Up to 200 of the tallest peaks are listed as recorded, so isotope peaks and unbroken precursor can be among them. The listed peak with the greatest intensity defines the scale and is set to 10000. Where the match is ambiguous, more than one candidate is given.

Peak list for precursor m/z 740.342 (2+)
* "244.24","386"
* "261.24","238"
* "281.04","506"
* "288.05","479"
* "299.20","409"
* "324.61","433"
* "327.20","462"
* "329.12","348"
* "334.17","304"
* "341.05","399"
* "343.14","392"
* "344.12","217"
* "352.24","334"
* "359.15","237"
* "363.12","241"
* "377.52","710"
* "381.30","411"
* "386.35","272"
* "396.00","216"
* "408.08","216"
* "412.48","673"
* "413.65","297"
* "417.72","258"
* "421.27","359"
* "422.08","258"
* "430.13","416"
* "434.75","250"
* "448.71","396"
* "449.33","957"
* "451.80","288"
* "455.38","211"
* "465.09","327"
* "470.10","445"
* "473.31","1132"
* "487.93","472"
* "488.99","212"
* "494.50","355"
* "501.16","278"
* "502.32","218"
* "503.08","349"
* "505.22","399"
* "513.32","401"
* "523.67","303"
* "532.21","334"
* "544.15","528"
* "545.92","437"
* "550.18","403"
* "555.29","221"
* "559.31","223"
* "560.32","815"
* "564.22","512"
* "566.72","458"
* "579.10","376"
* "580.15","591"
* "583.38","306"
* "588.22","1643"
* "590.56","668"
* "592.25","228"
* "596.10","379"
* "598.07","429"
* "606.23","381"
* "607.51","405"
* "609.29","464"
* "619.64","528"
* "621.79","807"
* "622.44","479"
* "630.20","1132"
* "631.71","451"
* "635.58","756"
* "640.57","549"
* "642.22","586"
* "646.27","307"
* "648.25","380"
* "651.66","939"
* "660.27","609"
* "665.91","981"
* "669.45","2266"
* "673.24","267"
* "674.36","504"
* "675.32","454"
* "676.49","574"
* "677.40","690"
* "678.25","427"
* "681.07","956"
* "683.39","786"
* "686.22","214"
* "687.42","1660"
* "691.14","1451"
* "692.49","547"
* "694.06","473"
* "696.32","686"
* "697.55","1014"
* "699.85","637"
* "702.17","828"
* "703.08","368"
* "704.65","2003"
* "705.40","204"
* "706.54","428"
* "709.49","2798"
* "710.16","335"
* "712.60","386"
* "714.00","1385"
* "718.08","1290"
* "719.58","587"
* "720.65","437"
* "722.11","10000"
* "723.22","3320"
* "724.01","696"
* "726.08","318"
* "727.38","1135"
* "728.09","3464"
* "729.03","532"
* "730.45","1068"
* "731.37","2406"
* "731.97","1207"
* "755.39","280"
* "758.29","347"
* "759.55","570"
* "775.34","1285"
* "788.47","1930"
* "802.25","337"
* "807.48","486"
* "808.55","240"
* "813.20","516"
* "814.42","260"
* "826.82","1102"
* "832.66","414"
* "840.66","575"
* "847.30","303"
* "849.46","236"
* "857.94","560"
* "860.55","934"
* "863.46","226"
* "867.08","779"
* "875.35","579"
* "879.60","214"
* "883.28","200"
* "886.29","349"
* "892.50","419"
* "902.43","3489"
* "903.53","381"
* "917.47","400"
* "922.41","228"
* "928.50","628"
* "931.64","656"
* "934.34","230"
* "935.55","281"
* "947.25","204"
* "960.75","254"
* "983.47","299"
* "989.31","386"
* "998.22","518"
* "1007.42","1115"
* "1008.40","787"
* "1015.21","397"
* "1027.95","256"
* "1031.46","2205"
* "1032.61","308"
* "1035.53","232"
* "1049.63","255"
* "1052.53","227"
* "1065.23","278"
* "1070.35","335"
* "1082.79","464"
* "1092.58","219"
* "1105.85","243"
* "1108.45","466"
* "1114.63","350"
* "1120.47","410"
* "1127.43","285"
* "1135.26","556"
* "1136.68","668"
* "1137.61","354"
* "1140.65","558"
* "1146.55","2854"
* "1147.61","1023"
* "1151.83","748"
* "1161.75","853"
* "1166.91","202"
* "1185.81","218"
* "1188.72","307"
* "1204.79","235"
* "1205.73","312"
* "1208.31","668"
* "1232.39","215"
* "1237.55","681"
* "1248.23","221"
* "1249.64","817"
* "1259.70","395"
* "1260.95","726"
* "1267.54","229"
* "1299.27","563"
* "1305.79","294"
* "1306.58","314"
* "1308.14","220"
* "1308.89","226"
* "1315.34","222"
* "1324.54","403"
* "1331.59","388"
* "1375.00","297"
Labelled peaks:
| m/z | ion |
|---|---|
| 473.31 | y4 |
| 588.22 | y5 +D |
| 687.42 | y6 +V |
| 788.47 | y7 +T |
| 902.43 | y8 +N |
| 1031.46 | y9 +E |
| 1146.55 | y10 +D |
| 334.17 | b3 +YGL |
| 449.33 | b4 +D |
| 892.50 | b8 |
| 1007.42 | b9 +D |
| 1267.54 | b11 +FI |
| 1324.54 | b12 +G |
| 669.45 | y6-H2O |
| 560.32 | b5-H2O |
| 775.34 | b7-H2O |
| 875.35 | b8-NH3 |
| 1249.64 | b11-H2O |
| 1306.58 | b12-H2O |
| 421.27 | a4 |
| 731.37 | prec-H2O^2 |
| 903.53 | y8 isotope |
| 1008.40 | b9 isotope |
| 1032.61 | y9 isotope |
| 1147.61 | y10 isotope |
Top candidate: YGLDENTVDFIGH
Confidence: 0.99
Molecular formula: C66H94N16O23
Intensity explained: 23%
Cleavages seen: 9 of 12
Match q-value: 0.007
Cleavage: one end was not made by the enzyme
Order not shown by the fragments: Y1-L3, F10-I11

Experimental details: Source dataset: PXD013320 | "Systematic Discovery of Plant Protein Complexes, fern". The origin of the sample is Ceratopteris richardii. The sample: run type: fraction series; material: frond extract; extract: native extract, size exclusion chromatography. Proteins were subjected to digestion with trypsin. The peptides were measured on Orbitrap Fusion. Fragment m/z values are accurate only to about 0.5.